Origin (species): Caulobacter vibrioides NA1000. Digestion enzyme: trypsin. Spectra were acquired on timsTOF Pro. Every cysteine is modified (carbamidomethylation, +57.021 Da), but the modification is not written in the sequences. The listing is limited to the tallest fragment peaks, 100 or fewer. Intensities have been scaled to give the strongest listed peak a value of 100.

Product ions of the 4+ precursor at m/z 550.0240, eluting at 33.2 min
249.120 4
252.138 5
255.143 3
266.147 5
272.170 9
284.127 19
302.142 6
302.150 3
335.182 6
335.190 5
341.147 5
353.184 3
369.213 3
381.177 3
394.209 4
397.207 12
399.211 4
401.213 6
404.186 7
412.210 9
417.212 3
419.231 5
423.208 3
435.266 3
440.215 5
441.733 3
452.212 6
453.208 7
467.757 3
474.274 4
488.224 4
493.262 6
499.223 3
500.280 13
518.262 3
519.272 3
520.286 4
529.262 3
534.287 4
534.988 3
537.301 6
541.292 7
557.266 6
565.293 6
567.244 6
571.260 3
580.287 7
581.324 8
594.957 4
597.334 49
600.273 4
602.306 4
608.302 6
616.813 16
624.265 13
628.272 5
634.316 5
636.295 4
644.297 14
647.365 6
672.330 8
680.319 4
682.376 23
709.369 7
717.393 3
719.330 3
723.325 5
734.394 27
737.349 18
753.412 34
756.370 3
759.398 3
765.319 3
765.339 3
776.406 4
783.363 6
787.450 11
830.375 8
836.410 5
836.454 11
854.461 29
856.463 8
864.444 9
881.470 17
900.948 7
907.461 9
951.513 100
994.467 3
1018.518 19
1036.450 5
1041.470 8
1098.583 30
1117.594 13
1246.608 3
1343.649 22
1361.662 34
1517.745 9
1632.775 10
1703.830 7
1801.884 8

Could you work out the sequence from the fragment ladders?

Precursor m/z 550.0240 at 4+ works out to 2196.067 Da neutral mass.

In the y series, reading runs from the C-terminus and begins at water plus a proton (19.018):
y2 272.170: +253.152 = a gap that may be P + R (this step gives no order)
y3 401.213: +129.043 = E
y4 500.280: +99.067 = V
y5 597.334: +97.054 = P
y6 734.394: +137.060 = H
y7 881.470: +147.076 = F
y8 1018.518: +137.048 = H
y9 1117.594: +99.076 = V
y11 1361.662: +244.068 = a gap that may be D + E (this step gives no order)
y ion 1517.745: +156.083 = a gap that may be R, or G + V (this step gives no order)
y ion 1632.775: +115.030 = D
y ion 1703.830: +71.055 = A
Delta mass, final y ion to intact peptide (MH+): 493.24 = a stretch of undetermined residues

b series from the N-terminal end, starting value H+ (1.007):
b ion 397.207: +396.200 = a stretch of undetermined residues
b ion 565.293: +168.086 = a gap that may be A + P (this step gives no order)
b ion 680.319: +115.026 = D
b ion 737.349: +57.030 = G
b ion 836.410: +99.061 = V

Between the cleavages of b 397.207 and y 1703.830, by the precursor mass: 97.04 = P

Reading, N- to C-terminus: [396.200 Da]PADGV[244.068 Da]VHFHPVE[253.152 Da] (unresolved stretches are given as masses).

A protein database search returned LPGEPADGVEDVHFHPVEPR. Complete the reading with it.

LPGE accounts for the 396.200 gap (calc. 396.201).
ED accounts for the 244.068 gap (calc. 244.070).
PR accounts for the 253.152 gap (calc. 253.154).
Peptide mass: 2196.060 Da (calculated).

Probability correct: 99%
Fragment ions: {"597.334": "y5+", "1361.662": "y11+", "734.394": "y6+", "1343.649": "y11-H2O+", "1018.518": "y8+", "737.349": "b8+", "881.470": "y7+", "616.813": "y10++", "500.280": "y4+", "1117.594": "y9+", "397.207": "b4+", "1632.775": "y14+", "864.444": "y7-NH3+", "272.170": "y2+", "1517.745": "y13+", "672.330": "y11-H2O++", "1703.830": "y15+", "900.948": "y16++", "567.244": "PGEPAD internal", "565.293": "b6+", "401.213": "y3+", "608.302": "y10-NH3++", "452.212": "PGEPA internal", "537.301": "a6+", "836.410": "b9+", "440.215": "PADGV internal", "723.325": "b14-H2O++", "341.147": "PADG internal", "680.319": "b7+", "719.330": "b8-H2O+", "369.213": "a4+", "381.177": "PGEP internal", "255.143": "y2-NH3+"}
Apparently also in the isolation window: FPTATFVSTK (2+), giving y3+ 335.190, b4+ 417.212, b5+ 518.262, y5+ 581.324, y6+ 682.376, y7+ 753.412, y8+ 854.461, y9+ 951.513